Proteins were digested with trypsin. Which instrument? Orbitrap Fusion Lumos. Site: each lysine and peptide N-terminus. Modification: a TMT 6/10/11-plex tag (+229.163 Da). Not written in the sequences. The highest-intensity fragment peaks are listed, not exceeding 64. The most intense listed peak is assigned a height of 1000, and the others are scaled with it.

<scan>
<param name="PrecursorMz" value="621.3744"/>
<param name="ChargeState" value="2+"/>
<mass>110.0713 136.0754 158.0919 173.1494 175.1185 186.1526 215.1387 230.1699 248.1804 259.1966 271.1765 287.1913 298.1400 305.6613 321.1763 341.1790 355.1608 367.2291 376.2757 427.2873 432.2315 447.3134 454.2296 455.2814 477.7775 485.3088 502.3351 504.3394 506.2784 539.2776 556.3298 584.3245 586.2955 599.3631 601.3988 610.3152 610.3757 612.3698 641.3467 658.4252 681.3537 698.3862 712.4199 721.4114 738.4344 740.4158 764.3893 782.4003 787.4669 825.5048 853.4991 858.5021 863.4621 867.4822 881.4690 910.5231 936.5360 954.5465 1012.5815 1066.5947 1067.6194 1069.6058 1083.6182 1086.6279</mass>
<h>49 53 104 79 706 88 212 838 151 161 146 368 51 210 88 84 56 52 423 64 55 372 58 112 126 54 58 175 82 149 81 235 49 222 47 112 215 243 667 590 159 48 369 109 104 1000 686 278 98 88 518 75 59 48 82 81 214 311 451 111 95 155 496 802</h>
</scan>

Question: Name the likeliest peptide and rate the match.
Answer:
1. GPAEGVLTLR	99%

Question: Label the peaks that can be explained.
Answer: 740.4158 b6, 230.1699 intact tag, 175.1185 y1, 641.3467 b5, 658.4252 y6, 853.4991 b7, 712.4199 a6, 287.1913 b1, 954.5465 b8, 612.3698 prec-H2O^2+, 584.3245 b4, 936.5360 b8-H2O, 215.1387 int(LT), 259.1966 a1, 271.1765 y2-NH3, 455.2814 b3, 158.0919 y1-NH3, 787.4669 y7, 825.5048 a7, 556.3298 a4, 858.5021 y8, 427.2873 a3, 502.3351 y4, 454.2296 int(PAEGV), 355.1608 int(PAEG), 485.3088 y4-NH3, 298.1400 int(PAE), 601.3988 y5

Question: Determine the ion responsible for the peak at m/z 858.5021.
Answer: You are looking at y8 at m/z 858.5021, which corresponds to the last 8 residues (AEGVLTLR), charge 1+.

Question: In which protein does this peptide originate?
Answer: Epidermal growth factor receptor kinase substrate 8-like protein 2 (EPS8L2, A0A8C0RDD2), residues 385 to 394 (other genes whose proteins hold it: 1).